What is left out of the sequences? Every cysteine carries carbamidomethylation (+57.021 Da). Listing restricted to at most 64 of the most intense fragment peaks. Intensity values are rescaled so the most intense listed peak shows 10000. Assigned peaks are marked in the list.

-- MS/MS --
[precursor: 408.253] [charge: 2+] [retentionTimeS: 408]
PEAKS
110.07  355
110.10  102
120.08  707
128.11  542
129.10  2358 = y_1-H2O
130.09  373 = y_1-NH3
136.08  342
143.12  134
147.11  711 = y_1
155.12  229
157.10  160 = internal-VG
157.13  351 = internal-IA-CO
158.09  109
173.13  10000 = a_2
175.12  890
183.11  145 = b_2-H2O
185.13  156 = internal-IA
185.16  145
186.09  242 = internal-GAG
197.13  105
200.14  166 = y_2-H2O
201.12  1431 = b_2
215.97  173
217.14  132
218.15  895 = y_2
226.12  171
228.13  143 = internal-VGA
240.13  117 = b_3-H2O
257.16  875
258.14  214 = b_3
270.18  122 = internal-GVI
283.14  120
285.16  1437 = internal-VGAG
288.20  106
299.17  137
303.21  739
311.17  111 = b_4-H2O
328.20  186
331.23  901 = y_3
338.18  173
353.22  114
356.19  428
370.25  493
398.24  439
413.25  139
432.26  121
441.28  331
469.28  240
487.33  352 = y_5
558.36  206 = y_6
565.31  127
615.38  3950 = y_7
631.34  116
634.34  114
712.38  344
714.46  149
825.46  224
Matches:
* TVGAGVIAK | high
Mods: none
Chemical formula: C36H66N10O11
Explained intensity: 71%
Backbone bonds with an ion: 6 of 8
Stretches of unproven order: T1-V2, G5-V6

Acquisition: Material from Brachypodium distachyon was analysed. Co-IP eluates run briefly on 12.5% SDS-PAGE, excised as single band, reduced, alkylated, in-gel trypsin digested; nanoLC on C18 PepMap 25 cm, 30 min gradient; Q Exactive HF-X top-15 DDA with HCD. Sample details: material: leaf; health: healthy; extract: co-immunoprecipitation eluate, in-gel trypsin digest. Protein digestion was performed with trypsin. Fragmentation used: HCD.